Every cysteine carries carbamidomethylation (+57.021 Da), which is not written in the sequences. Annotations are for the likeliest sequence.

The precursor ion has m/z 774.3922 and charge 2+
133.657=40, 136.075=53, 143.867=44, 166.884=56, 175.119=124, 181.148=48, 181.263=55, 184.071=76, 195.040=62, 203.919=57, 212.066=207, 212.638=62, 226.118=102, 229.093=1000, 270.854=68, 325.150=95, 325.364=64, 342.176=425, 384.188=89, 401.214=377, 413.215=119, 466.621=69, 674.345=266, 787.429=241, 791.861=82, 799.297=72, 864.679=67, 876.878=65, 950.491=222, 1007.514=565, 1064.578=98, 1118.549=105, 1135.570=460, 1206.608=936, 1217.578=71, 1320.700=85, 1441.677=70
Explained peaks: 175.119: y1 +R, 401.214: y3 +PE, 674.345: y6 +SSV, 787.429: y7 +L, 950.491: y8 +Y, 1007.514: y9 +G, 1135.570: y10 +Q, 1206.608: y11 +A, 229.093: b2 +NN, 342.176: b3 +I, 413.215: b4 +A, 384.188: y3-NH3, 1118.549: y10-NH3, 212.066: b2-NH3, 325.150: b3-NH3, 136.075: imm(Y)
Proposed sequence: NNIAQGYLSSVPER
Chance of being right: 99%
Chemical formula: C66H106N20O23
Theoretical neutral mass: 1546.7740 Da
Matched intensity: 79%
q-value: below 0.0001
Protein's organism: Flavobacterium johnsoniae
Observed mass: 1546.770 Da
Order not fixed by the main ion series: S9-V11, P12-E13

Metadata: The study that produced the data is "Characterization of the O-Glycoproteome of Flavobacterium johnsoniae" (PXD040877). Derived from Flavobacterium johnsoniae UW101. Recorded for this sample: strain: UW101; extract: SDS-PAGE gel bands, trypsin digest. For digestion, trypsin was used. The data come from Orbitrap Fusion Lumos.